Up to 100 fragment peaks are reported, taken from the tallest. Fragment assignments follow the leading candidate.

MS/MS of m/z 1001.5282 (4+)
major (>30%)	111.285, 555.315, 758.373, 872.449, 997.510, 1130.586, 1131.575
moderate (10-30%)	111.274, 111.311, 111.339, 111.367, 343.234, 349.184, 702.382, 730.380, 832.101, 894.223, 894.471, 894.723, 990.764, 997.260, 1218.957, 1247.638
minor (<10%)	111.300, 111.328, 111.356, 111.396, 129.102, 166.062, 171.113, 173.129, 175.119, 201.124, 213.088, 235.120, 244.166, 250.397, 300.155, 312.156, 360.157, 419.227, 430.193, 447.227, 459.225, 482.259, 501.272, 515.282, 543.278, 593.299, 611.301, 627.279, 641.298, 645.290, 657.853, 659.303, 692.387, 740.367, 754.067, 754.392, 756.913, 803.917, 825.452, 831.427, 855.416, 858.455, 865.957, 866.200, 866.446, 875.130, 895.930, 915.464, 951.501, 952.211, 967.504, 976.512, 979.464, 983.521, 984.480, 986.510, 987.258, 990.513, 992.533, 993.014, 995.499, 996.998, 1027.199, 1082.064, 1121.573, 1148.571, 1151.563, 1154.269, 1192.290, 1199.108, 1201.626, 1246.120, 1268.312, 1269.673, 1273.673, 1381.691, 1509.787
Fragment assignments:
| m/z | ion |
|---|---|
| 175.119 | y1 |
| 349.184 | y3 |
| 692.387 | y12++ |
| 756.913 | y13++ |
| 915.464 | y16++ |
| 1082.064 | y19++ |
| 1130.586 | y20++ |
| 754.067 | y20+++ |
| 1199.108 | y21++ |
| 1247.638 | y22++ |
| 832.101 | y22+++ |
| 951.501 | y25+++ |
| 1154.269 | y30+++ |
| 1268.312 | y33+++ |
| 201.124 | b2 |
| 430.193 | b4 |
| 543.278 | b5 |
| 1151.563 | b10 |
| 1381.691 | b12 |
| 1509.787 | b13 |
| 803.917 | b14++ |
| 872.449 | b15++ |
| 1246.120 | b22++ |
| 1218.957 | b32+++ |
| 1121.573 | y20-H2O++ |
| 173.129 | a2 |
| 515.282 | a5 |
| 996.998 | precursor-H2O++++ |
| 997.260 | precursor-NH3++++ |
| 360.157 | int. EVM |
| 997.510 | precursor-NH3++++ isotope |
Sequences that fit:
1. TVNDIPERPEVMKPHPYGLTTDELLHISRVTDSSR: probable, 90%
Chemical formula: C173H280N50O57S
Error: +14.2 ppm
Share of listed intensity explained: 33%
Bond coverage: 14 of 34
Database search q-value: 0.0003
Protein match: Type 2 DNA topoisomerase 6 subunit B (top6B, Q6LYK2)
Species: Methanococcus maripaludis
Precursor neutral mass: 4002.084 Da
Order not fixed by the main ion series: T1-V2, N3-D4, P6-E10, V11-M12, Y17-L19, T20-D22, L24-D32

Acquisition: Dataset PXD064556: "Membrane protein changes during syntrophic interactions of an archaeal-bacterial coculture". Species in the dataset: Nitratidesulfovibrio vulgaris str. Hildenborough and Methanococcus maripaludis S2. Recorded for this sample: treatment: monoculture; material: whole cells; medium: CCMA medium, anaerobic, 37 °C; time: stationary phase. Proteins were digested with trypsin. Spectra were acquired by HCD fragmentation; the instrument was Orbitrap Exploris 480.